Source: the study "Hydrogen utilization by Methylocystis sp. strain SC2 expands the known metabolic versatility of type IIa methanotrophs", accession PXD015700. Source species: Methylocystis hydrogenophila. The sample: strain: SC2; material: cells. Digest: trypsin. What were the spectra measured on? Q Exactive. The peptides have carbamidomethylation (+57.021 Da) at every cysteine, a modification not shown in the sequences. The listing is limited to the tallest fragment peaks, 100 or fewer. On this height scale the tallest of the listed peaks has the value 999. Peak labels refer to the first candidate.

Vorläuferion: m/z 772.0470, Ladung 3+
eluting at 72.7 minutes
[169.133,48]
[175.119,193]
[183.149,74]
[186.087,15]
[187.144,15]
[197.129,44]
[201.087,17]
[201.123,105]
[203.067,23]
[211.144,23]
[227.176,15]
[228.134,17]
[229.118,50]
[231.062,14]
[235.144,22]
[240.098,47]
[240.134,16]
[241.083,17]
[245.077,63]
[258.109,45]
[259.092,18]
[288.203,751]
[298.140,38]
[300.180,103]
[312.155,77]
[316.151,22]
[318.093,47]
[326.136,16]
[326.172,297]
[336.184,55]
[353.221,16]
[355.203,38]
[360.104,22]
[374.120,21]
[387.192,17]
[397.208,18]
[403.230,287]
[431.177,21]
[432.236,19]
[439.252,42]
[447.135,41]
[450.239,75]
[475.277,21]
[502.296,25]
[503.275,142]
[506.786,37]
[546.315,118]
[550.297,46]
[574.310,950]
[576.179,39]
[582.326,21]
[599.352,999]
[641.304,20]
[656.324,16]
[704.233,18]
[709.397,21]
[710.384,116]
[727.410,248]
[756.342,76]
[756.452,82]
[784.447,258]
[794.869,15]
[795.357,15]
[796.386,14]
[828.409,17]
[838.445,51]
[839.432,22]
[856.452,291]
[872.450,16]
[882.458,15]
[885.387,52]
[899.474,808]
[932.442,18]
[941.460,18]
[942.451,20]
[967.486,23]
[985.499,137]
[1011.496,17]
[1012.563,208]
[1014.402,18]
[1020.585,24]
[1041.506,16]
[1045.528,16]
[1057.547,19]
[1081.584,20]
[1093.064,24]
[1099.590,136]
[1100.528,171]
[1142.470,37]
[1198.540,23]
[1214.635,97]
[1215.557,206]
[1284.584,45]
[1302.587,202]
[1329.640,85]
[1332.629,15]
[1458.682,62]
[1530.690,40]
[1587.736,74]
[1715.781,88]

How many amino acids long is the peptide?
Residues: 20.

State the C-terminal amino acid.
R, arginine.

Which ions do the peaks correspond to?
m/z 169.133: internal PV-CO
m/z 175.119: y1
m/z 183.149: internal PI-CO
m/z 197.129: internal PV
m/z 201.123: internal LS
m/z 203.067: internal SD
m/z 211.144: internal PI
m/z 229.118: internal ID
m/z 231.062: internal DD
m/z 240.098: internal EQ-H2O
m/z 240.134: internal AAP
m/z 241.083: internal EE-H2O
m/z 245.077: internal DE
m/z 258.109: internal EQ
m/z 259.092: internal EE
m/z 288.203: y2
m/z 298.140: internal DLS-H2O
m/z 300.180: y5(2+)
m/z 312.155: internal PVD
m/z 316.151: internal DLS
m/z 318.093: internal SDD
m/z 326.172: internal PID
m/z 336.184: b6(2+)
m/z 353.221: internal AAPI
m/z 355.203: y6-H2O(2+)
m/z 360.104: internal DDE
m/z 374.120: internal DEE
m/z 397.208: internal APID
m/z 403.230: y3
m/z 431.177: internal DLSD
m/z 432.236: b3
m/z 447.135: internal SDDE
m/z 450.239: b8(2+)
m/z 475.277: a4
m/z 502.296: y4
m/z 503.275: b4
m/z 506.786: b9(2+)
m/z 546.315: a5
m/z 550.297: b10(2+)
m/z 574.310: b5
m/z 582.326: y5-NH3
m/z 599.352: y5
m/z 656.324: b12-H2O(2+)
m/z 709.397: y6-H2O
m/z 710.384: y6-NH3
m/z 727.410: y6
m/z 756.452: a7
m/z 784.447: b7
m/z 838.445: y7-H2O
m/z 839.432: y7-NH3
m/z 856.452: y7
m/z 882.458: b8-NH3
m/z 899.474: b8
m/z 967.486: y8-H2O
m/z 985.499: y8
m/z 1012.563: b9
m/z 1081.584: b10-H2O
m/z 1099.590: b10
m/z 1100.528: y9
m/z 1198.540: y10-NH3
m/z 1214.635: b11
m/z 1215.557: y10
m/z 1284.584: y11-H2O
m/z 1302.587: y11
m/z 1329.640: b12
m/z 1458.682: b13
m/z 1530.690: y13
m/z 1587.736: b14
m/z 1715.781: b15

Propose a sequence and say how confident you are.
RQFAAPIDLSDDEEQPVDIR
Estimated confidence: 99%